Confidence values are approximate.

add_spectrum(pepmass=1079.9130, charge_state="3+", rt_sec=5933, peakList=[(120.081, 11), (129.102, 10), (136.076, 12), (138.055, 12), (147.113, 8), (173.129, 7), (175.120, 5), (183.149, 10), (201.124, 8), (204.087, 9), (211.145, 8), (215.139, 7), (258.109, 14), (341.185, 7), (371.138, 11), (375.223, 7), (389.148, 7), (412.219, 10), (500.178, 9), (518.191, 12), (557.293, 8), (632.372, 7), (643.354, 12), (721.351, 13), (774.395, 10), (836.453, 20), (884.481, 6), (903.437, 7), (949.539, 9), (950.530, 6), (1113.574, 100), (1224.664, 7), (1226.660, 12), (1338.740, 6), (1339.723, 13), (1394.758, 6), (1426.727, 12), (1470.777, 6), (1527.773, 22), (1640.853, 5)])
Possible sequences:
1) SIASAPALIKSEPEPIYMLIPLEMPSANVR (90%)
Modifications: none; Molecular formula: C146H241N35O43S2; Precursor error: -0.5 ppm; Intensity explained: 50%; Bonds covered: 9 of 29; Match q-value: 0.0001; Measured neutral mass: 3236.717 Da
Interpreted peaks:
y1+ +R 175.120
y6+ 643.354
y7+ +M 774.395
y8+ +E 903.437
y10+ +PL 1113.574
y10++ 557.293
y11+ +I 1226.660
y13+ +ML 1470.777
b2+ +SI 201.124
b14+ 1394.758
b17++ +PIY 884.481
b4-H2O+ 341.185
b5-H2O+ 412.219
a2+ 173.129
internal PI-CO 183.149
internal PI 211.145
imm. Y 136.076
Further peaks fit a co-eluting peptide: EMQEITSDFQIGFGSIVEK, 2+, precursor 1079.53. Ions: y1+ 147.113, y3+ 375.223, b3+ 389.148, b4+ 518.191, y8+ 836.453, y9+ 949.539, y11+ 1224.664, y13+ 1426.727, y14+ 1527.773, y15+ 1640.853

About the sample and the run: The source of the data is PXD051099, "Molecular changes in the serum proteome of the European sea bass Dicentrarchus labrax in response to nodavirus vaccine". In terms of species, the sample is from Dicentrarchus labrax. The sample: material: blood serum. Proteolysis was carried out with trypsin. Tandem mass spectra were obtained on Orbitrap Exploris 480.